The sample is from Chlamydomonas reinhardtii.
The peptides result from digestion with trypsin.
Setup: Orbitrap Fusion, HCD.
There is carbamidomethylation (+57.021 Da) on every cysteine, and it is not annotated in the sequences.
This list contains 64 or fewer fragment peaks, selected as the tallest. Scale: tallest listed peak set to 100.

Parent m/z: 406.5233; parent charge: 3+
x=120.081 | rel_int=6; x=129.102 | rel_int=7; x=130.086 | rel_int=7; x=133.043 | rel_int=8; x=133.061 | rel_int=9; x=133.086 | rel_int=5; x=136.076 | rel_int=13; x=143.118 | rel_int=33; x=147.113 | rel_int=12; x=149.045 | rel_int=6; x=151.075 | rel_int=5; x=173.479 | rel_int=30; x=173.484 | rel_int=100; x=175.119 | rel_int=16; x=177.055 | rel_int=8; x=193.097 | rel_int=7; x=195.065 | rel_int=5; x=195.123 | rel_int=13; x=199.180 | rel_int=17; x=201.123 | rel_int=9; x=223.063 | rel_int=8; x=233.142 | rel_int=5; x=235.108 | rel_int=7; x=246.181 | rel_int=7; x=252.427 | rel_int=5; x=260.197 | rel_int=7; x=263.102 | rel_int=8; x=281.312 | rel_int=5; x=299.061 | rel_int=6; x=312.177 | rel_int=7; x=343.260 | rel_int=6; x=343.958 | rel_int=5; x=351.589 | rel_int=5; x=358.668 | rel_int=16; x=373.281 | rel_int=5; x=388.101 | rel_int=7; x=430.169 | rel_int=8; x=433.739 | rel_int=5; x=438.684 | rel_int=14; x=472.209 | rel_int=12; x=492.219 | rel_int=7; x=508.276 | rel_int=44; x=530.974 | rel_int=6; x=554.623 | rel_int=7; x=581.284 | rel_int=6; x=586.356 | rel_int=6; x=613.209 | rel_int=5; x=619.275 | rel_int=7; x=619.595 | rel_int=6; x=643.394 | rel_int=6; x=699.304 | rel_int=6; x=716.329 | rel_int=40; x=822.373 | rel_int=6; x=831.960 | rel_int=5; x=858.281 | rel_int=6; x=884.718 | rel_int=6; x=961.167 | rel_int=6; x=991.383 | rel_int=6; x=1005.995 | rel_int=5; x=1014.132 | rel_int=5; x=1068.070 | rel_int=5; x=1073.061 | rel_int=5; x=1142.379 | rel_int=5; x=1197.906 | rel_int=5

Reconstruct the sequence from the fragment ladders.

Precursor m/z 406.5233 at 3+ works out to 1216.548 Da neutral mass.

y ladder, starting at 19.018 for water plus a proton, read from the C-terminus:
y1 175.119: +156.101 = R
y2 312.177: +137.058 = H
y3 472.209: +160.032 = C(+57.02)
y4 619.275: +147.066 = F
y5 716.329: +97.054 = P
y7 991.383: +275.054 = a gap consistent with C(+57.02) + D
Delta mass, final y ion to intact peptide (MH+): 226.17 = maybe L/I + L/I

The steps fix {226.17}{275.054}PFCHR, where a mass stands for residues that they leave open.

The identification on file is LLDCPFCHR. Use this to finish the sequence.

226.17: LL, 226.168 by calculation
275.054: DC[+57.0215], 275.058 by calculation
Its calculated mass is 1216.548 Da, and the precursor gives 1216.548.

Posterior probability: 0.99
Fragment ions: 175.119 [y1], 312.177 [y2], 472.209 [y3], 619.275 [y4], 716.329 [y5], 358.668 [y5++], 438.684 [y6++], 991.383 [y7], 699.304 [y5-NH3], 430.169 [y6-NH3++], 199.180 [a2], 120.081 [F immonium], 133.043 [C(cam) immonium]